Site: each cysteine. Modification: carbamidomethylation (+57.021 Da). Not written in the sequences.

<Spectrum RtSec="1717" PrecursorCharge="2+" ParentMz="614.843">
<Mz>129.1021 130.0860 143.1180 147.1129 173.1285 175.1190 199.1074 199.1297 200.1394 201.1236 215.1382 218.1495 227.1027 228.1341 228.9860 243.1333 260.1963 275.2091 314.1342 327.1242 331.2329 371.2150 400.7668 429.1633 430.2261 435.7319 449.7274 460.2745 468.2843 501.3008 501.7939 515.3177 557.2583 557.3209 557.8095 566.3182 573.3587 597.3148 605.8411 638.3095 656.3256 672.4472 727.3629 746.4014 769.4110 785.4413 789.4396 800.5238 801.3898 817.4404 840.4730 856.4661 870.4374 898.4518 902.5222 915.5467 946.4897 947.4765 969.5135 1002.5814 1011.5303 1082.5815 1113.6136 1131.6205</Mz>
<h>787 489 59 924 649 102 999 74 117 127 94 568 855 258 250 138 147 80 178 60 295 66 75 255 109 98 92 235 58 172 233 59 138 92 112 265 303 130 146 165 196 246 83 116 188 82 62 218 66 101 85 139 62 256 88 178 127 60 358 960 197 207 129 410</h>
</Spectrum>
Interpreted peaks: 147.1129 y1, 218.1495 y2, 331.2329 y3, 460.2745 y4, 573.3587 y5, 800.5238 y7, 400.7668 y7^2, 915.5467 y8, 1002.5814 y9, 501.7939 y9^2, 1131.6205 y10, 566.3182 y10^2, 227.1027 b2, 314.1342 b3, 429.1633 b4, 557.2583 b5, 656.3256 b6, 769.4110 b7, 898.4518 b8, 449.7274 b8^2, 1011.5303 b9, 1082.5815 b10, 129.1021 y1-H2O, 130.0860 y1-NH3, 200.1394 y2-H2O, 201.1236 y2-NH3, 1113.6136 y10-H2O, 557.3209 y10-H2O^2, 557.8095 y10-NH3^2, 638.3095 b6-H2O, 199.1074 a2, 605.8411 parent-H2O^2, 215.1382 int. IE-CO, 243.1333 int. IE, 430.2261 int. SDKV
Candidate sequences:
  PESDKVIELAK: 0.99
PTMs: none
Elemental formula: C54H93N13O19
Matched intensity: 73%
Cleavages seen: 10 of 10

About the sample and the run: Recorded for this sample: organism: Metallosphaera javensis; material: whole cells; treatment: none (host monoculture). Peptides were produced with trypsin as the protease. Fragment spectra were generated by HCD and measured on Orbitrap Exploris 480.